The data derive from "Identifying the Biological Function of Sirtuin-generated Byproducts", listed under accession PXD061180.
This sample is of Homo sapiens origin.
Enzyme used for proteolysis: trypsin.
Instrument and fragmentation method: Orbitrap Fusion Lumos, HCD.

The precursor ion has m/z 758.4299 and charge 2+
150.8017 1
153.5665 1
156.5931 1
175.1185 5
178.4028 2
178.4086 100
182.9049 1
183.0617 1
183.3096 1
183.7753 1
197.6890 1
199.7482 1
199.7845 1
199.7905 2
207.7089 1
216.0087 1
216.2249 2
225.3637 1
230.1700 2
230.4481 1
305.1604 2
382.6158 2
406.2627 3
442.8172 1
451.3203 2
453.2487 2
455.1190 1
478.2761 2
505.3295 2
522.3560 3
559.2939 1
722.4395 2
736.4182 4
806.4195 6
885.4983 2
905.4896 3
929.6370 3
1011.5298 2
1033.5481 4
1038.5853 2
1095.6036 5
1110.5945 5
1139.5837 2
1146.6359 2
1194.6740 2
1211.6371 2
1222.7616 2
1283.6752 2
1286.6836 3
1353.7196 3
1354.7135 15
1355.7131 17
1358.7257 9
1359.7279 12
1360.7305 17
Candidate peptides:
#1 [TMTpro]-TVTSTMLGVFR (prob. 90%)
Mods: a TMTpro tag on the N-terminus; Calculated mass: 1514.8451 Da; Share of listed intensity explained: 12%; Backbone bonds with an ion: 6 of 10; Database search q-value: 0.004; Taxon: Homo sapiens; Precursor neutral mass: 1514.845 Da
Peak identities:
mz,ion
175.1185,y1
305.1604,y2-NH3
406.2627,b1
478.2761,y4
505.3295,b2
806.4195,y7-NH3
1011.5298,y9
1038.5853,b7
1095.6036,b8
1110.5945,y10
1194.6740,b9